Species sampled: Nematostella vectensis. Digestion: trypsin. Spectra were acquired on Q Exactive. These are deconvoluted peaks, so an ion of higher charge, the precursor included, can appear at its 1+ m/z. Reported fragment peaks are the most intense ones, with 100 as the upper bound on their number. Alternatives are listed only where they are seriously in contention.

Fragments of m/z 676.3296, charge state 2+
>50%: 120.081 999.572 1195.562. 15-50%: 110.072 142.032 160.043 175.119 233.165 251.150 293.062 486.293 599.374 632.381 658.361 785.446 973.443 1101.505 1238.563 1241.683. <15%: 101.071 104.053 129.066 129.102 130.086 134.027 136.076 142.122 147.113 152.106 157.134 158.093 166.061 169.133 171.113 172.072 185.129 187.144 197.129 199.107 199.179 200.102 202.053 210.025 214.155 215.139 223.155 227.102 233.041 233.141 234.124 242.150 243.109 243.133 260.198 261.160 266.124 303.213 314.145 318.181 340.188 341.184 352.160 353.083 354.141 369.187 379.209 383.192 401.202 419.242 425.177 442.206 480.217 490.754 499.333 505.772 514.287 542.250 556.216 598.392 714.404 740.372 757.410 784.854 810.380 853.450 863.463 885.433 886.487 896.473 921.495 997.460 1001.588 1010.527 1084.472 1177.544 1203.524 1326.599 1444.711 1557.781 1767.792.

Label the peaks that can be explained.
120.081 imm(F), 251.150 b2, 110.072 imm(H), 1101.505 y8, 1238.563 y9, 973.443 y7, 175.119 y1, 104.053 imm(M), 379.209 b3, 101.071 imm(Q), 810.380 y6, 1084.472 y8-NH3, 223.155 a2, 419.242 y3, 136.076 imm(Y), 542.250 y8-H2O 2+, 1177.544 b9, 233.141 b2-H2O, 158.093 y1-NH3

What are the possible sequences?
{"IHQYFEDIMR": "99%"}

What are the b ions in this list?
b2, b3 and b9.

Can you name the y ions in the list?
y1, y3, y6, y7, y8 and y9.